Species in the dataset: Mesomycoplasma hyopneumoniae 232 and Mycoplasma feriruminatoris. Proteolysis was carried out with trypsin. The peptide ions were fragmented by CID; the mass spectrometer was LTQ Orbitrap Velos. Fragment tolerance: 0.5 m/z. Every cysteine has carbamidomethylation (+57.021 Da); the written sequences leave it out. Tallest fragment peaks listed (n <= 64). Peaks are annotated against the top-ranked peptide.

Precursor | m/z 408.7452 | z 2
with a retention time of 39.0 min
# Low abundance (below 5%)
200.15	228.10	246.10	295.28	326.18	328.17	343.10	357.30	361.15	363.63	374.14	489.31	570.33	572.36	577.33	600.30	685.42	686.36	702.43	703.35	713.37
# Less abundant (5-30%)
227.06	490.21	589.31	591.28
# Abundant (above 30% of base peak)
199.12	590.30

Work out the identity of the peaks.
199.12 [a2] | 227.06 [b2] | 357.30 [y3-17] | 489.31 [y4] | 590.30 [y5] | 591.28 [y5+i] | 685.42 [y6-18] | 703.35 [y6]

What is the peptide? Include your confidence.
LITDINK, probability 98%

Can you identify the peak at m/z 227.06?
You are looking at b2 at m/z 227.06, which corresponds to the first 2 residues (LI), charge 1+.